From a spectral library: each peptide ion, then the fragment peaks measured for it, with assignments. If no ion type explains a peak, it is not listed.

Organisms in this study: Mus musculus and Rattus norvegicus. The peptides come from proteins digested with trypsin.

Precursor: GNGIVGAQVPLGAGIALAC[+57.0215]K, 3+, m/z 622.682
[1070.597 100] [y11]
[860.461 75] [y9]
[562.301 73] [y5]
[183.149 51] [int PL-CO]
[307.143 51] [y2]
[229.092 44] [b3]
[257.123 44] [int GAQ]
[378.180 42] [y3]
[732.403 41] [y7]
[129.102 39] [y1-H2O]
[535.804 34] [y11^2]
[491.261 30] [y4]
[356.190 27] [int VGAQ]
[973.556 24] [y10]
[172.071 23] [b2]
[101.071 23] [immonium Q]
[211.144 22] [int PL]
[143.118 22] [int GI-CO]
[779.408 21] [b9-NH3]
[778.421 20] [b9-H2O]
[796.422 20] [b9]
[396.224 19] [int AQVP]
[147.112 19] [y1]
[679.347 18] [b8-H2O]
[268.166 18] [int PLG]
[314.183 16] [a4]
[697.357 15] [b8]
[342.177 15] [b4]
[200.102 15] [int AQ]
[129.066 13] [int GA]
[675.382 13] [y6]
[325.150 12] [b4-NH3]
[413.250 12] [a5]
[551.292 12] [b7-H2O]
[424.219 12] [b5-NH3]
[185.128 12] [int IA]
[803.433 11] [y8]
[509.310 11] [int PLGAGI]
[680.334 10] [b8-NH3]
[171.112 9] [int GI]
[211.083 9] [b3-H2O]
[552.282 9] [b7-NH3]
[441.243 9] [b5]
[1191.635 9] [b14]
Assignment confidence: 0.99